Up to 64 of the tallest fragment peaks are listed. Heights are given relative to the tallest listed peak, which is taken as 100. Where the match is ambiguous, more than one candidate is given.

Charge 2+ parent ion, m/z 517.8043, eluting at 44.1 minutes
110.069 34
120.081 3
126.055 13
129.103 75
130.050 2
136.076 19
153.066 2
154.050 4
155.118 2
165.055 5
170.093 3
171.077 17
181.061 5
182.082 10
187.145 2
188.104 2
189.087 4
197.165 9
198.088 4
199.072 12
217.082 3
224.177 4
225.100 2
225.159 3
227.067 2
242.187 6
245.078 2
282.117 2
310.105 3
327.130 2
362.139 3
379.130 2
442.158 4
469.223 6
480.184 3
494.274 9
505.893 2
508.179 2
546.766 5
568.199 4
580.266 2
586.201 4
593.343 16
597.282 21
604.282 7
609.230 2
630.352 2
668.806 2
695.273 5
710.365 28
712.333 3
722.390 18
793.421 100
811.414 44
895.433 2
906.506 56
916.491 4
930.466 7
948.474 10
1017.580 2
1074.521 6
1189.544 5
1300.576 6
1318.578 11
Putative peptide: KLAEVGRVY
Est. probability: 99%
Cleavages seen: 6 of 8
From protein: Integrin alpha-IIb (ITGA2B, P08514)
Protein positions: 352-360
Taxon: Homo sapiens
Marked peaks: 136.076: Y immonium, 182.082: y1, 224.177: b2-18, 225.159: b2-17, 242.187: b2, 494.274: y4, 593.343: y5, 722.390: y6, 793.421: y7, 906.506: y8

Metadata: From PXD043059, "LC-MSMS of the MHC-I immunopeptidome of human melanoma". Sampled organism(s): Homo sapiens. Experimental condition: extract: MHC class I immunoprecipitated peptides. The peptides were measured without protease digestion. The measurements were made on orbitrap.